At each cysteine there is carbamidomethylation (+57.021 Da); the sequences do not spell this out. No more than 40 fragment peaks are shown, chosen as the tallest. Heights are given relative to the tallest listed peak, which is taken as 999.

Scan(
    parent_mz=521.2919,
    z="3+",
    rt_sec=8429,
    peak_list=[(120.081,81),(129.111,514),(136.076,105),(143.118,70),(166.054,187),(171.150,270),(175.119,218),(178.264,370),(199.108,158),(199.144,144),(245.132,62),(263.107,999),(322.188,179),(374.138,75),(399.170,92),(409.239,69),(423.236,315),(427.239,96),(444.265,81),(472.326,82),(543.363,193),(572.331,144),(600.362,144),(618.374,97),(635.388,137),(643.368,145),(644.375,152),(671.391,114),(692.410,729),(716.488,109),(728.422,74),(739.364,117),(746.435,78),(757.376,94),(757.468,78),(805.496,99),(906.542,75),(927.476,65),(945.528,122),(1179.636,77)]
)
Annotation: 175.119: y1+ +R | 322.188: y2+ +F | 423.236: y3+ +T | 635.388: y5+ +LV | 692.410: y6+ +G | 805.496: y7+ +L | 906.542: y8+ +T | 1179.636: y11+ +SGE | 199.144: b2+ +VV | 757.376: b8+ | 927.476: b10+ +LG | 739.364: b8-H2O+ | 171.150: a2+ | 120.081: imm. F
Plausible peptides:
  VVSPSGETLGLVTFR	high, 99%
Mods: none
Explained intensity: 37%
Backbone bonds with an ion: 9 of 14
Protein match: Quaternary amine transport ATP-binding protein (RHE_PF00412, Q2JYN4)
Taxon: Rhizobium etli
Neutral mass: 1560.854 Da

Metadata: Species sampled: Rhizobium etli CFN 42. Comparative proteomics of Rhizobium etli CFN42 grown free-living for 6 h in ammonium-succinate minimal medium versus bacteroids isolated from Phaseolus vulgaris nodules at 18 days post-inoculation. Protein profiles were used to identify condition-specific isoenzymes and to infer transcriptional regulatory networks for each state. Sample conditions: strain: CFN42; material: free-living cells; setting: free-living culture; time: 6 h growth; medium: minimal medium with ammonium chloride and succinate. Protease: trypsin. MS2 spectra: HCD, acquired on LTQ.